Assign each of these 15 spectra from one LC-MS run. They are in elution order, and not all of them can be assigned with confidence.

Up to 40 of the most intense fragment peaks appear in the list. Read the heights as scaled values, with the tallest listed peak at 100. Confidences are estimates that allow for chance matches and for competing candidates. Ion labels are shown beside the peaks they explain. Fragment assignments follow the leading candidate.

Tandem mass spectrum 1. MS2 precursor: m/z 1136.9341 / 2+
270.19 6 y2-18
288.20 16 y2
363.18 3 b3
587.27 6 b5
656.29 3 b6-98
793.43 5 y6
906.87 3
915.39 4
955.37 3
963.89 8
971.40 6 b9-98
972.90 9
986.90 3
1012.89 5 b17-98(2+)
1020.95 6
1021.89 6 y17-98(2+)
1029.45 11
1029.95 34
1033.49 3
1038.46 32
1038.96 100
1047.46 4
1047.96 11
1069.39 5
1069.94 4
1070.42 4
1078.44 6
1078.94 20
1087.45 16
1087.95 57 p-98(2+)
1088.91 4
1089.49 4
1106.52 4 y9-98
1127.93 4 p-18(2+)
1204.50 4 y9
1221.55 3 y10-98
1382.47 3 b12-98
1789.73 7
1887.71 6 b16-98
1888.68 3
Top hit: K[Label:2H(4)]DDSHS[Phospho]AEDS[Phospho]EDEK[Label:2H(4)]EDHK[Label:2H(4)], 95%

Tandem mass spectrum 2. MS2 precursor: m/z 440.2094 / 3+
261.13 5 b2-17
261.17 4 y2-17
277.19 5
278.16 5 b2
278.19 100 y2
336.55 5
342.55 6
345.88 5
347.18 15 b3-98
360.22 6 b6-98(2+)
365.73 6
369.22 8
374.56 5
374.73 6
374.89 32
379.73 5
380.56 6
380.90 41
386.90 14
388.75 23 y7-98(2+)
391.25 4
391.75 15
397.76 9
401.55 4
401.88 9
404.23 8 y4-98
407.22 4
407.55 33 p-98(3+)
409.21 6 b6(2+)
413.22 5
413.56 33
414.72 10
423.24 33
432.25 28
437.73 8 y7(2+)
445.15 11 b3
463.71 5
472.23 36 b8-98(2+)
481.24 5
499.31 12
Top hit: DR[Label:13C(6)]S[Phospho]PIR[Label:13C(6)]GS[Phospho]PR[Label:13C(6)], 50%; or another sequence or form, 50%

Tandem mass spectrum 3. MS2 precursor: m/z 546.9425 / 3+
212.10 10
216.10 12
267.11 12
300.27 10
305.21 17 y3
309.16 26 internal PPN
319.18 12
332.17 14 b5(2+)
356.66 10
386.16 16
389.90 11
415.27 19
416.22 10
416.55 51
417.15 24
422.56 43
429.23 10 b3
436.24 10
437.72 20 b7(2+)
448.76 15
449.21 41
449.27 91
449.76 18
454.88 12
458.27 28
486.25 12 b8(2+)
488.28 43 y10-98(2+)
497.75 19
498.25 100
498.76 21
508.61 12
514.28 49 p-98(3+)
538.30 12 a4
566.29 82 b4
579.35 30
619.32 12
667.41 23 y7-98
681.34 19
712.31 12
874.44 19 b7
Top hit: R[Label:13C(6)]HEHPPNPPVS[Phospho]PGK[Label:2H(4)], 80%; or another sequence or form, 20%

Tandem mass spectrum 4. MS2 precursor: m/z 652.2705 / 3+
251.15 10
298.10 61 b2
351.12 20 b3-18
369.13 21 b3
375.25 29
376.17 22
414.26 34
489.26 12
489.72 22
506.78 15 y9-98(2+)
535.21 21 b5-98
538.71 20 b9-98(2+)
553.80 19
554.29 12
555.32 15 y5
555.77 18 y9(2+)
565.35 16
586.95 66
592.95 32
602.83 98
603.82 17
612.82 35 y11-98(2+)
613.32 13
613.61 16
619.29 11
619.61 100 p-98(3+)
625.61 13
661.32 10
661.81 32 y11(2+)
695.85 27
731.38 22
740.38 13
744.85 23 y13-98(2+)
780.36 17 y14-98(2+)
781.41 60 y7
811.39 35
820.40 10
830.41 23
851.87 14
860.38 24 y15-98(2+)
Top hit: HC[Carbamidomethyl]APS[Phospho]PDR[Label:13C(6)]S[Phospho]PELSSSR[Label:13C(6)], 90%

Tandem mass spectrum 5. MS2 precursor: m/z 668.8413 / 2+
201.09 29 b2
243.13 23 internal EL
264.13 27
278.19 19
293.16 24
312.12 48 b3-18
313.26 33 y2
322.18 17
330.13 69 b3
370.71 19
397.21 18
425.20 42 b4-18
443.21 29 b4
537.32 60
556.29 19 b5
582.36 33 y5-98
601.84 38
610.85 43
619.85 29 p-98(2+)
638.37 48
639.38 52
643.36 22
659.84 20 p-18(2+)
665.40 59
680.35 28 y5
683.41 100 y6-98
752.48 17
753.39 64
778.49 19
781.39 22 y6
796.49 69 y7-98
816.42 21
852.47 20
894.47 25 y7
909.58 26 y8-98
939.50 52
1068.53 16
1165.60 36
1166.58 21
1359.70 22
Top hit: EAELLTS[Phospho]AEK[Label:2H(4)]R[Label:13C(6)], 98%

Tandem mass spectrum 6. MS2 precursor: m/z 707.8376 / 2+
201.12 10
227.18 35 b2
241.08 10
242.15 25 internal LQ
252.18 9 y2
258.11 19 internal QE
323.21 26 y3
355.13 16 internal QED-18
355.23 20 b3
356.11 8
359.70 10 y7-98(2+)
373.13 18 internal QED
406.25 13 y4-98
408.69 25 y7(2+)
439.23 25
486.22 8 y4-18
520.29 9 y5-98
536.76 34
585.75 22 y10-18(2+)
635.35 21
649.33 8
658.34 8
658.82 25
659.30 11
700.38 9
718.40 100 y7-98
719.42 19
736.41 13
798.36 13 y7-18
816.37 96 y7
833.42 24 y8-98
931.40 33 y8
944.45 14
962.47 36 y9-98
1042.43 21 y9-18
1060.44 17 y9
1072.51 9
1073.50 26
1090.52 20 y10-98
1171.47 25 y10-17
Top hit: ILQEDPTNT[Phospho]AAR[Label:13C(6)], 98%

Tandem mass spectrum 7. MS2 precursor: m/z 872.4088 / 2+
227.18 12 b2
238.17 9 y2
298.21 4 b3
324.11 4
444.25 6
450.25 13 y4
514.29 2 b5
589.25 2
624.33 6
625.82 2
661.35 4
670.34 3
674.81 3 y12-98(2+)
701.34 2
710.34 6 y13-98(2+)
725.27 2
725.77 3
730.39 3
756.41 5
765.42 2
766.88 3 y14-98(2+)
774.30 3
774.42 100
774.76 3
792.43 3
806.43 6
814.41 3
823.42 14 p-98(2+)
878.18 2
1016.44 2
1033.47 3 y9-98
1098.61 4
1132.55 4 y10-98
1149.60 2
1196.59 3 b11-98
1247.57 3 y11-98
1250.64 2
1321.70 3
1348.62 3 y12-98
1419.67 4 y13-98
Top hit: ILATDVSS[Phospho]K[Label:2H(4)]NT[Phospho]PDSK[Label:2H(4)], 45%; or ILATDVS[Phospho]SK[Label:2H(4)]NT[Phospho]PDSK[Label:2H(4)], 40%; or ILATDVS[Phospho]S[Phospho]K[Label:2H(4)]NTPDSK[Label:2H(4)], 10%
Too few site-determining ions to place the modification firmly.

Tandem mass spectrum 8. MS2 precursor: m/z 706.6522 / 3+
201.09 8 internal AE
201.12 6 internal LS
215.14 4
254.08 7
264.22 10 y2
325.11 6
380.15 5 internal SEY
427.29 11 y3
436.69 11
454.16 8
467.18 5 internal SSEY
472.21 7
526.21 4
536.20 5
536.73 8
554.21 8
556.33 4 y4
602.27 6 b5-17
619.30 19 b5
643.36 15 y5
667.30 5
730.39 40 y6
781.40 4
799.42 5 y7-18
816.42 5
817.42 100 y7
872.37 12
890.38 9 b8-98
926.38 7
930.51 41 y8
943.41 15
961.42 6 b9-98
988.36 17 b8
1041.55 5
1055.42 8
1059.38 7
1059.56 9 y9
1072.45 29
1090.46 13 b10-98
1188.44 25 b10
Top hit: K[Label:2H(4)]DNQES[Phospho]SDAELSSSEYIK[Label:2H(4)], 75%; or K[Label:2H(4)]DNQESS[Phospho]DAELSSSEYIK[Label:2H(4)], 25%
Too few site-determining ions to place the modification firmly.

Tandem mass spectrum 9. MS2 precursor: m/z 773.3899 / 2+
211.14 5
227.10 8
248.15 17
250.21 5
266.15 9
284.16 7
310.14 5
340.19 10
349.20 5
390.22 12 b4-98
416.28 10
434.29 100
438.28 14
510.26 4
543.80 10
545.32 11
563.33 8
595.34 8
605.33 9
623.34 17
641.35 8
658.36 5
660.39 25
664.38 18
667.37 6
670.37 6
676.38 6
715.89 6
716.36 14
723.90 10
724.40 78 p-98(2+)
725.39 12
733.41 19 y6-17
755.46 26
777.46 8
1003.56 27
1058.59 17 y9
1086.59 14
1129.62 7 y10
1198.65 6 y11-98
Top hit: SR[Label:13C(6)]S[Phospho]APPNLWAAQR[Label:13C(6)], 60%; or S[Phospho]R[Label:13C(6)]SAPPNLWAAQR[Label:13C(6)], 30%
Too few site-determining ions to place the modification firmly.

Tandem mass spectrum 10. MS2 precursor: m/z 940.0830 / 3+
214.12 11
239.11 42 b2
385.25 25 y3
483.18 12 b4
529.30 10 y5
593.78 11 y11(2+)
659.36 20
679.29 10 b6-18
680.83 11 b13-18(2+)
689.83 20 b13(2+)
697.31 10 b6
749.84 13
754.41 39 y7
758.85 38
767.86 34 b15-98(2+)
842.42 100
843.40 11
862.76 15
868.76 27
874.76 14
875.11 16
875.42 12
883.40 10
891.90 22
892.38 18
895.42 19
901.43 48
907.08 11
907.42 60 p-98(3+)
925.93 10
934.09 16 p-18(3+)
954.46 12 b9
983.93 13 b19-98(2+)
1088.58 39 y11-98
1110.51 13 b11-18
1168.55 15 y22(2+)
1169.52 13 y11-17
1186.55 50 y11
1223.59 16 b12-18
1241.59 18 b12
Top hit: HTEDTISVASSLHSS[Phospho]PPAS[Phospho]PQGSPHK[Label:2H(4)], 85%; or another sequence or form, 15%

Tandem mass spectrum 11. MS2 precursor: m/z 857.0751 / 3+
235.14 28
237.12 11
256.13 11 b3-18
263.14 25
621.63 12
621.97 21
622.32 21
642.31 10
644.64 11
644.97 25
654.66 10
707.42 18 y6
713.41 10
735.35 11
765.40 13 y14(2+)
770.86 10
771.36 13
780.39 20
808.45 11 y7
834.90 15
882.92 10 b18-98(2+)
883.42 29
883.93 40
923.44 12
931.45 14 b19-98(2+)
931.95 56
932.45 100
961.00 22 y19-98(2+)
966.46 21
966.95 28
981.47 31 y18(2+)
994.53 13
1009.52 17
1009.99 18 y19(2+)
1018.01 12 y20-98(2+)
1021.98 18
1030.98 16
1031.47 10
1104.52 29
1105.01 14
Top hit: TATYNGPPAS[Phospho]PSLSHEATPLSQTR[Label:13C(6)], 80%; or another sequence or form, 20%

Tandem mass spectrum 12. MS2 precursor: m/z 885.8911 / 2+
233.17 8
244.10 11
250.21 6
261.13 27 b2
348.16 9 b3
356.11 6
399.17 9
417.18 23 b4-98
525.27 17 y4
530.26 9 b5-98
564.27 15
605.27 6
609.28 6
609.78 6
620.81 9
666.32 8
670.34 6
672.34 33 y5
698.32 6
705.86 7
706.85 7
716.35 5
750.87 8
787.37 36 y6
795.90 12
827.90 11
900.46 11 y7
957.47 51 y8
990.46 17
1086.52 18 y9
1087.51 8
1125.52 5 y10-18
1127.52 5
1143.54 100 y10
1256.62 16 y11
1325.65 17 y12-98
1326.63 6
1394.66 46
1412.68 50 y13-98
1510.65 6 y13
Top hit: IM[Oxidation]SS[Phospho]IGEGIDFSQER[Label:13C(6)], 98%

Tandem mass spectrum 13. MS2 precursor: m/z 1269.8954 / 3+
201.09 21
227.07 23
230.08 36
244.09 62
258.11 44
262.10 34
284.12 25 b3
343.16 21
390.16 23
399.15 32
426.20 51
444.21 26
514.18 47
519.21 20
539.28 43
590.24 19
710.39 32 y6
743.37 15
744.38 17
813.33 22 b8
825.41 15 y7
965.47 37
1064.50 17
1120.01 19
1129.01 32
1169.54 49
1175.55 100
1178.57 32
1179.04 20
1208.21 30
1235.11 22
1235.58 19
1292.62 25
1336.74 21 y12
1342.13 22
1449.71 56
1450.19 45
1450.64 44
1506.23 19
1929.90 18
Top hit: ADPGEDDLGGTVDIVES[Phospho]EPENDHGVELLDQNSSIR[Label:13C(6)], 40%; or ADPGEDDLGGT[Phospho]VDIVESEPENDHGVELLDQNSSIR[Label:13C(6)], 5%; or another sequence or form, 55%
Too few site-determining ions to place the modification firmly.

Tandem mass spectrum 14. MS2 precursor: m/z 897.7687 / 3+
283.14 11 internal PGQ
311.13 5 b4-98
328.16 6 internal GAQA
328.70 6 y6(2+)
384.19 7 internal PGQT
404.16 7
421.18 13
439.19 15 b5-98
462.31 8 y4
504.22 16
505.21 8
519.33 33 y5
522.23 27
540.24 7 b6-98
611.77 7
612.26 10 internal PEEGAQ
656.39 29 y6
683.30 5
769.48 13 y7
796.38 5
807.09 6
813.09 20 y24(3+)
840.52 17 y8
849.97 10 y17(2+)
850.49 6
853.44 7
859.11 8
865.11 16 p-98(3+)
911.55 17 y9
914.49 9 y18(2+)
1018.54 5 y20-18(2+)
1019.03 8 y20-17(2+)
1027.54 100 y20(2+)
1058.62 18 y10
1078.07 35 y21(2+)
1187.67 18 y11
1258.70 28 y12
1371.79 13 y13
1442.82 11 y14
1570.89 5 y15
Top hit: SS[Phospho]PGQTPEEGAQALAEFAALHGPALR[Label:13C(6)], 85%; or S[Phospho]SPGQTPEEGAQALAEFAALHGPALR[Label:13C(6)], 10%
Too few site-determining ions to place the modification firmly.

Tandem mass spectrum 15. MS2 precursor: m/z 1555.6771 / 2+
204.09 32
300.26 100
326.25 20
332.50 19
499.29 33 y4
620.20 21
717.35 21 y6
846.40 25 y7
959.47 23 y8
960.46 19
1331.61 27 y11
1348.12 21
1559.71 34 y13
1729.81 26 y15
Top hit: AALGLQDS[Phospho]DDEDAAVDIDEQIESMFNSK[Label:2H(4)], 90%

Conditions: Sample organism: Homo sapiens. Recorded for this sample: strain: Jurkat (CD22BBz CAR clone) co-incubated with NALM6; material: cells; time: 15 min co-incubation; extract: phosphopeptides (TiO2 and Fe-NTA enrichment); fraction: high pH fraction 5. Digestion was done with trypsin. Instrument: Q Exactive HF-X; fragmentation: HCD.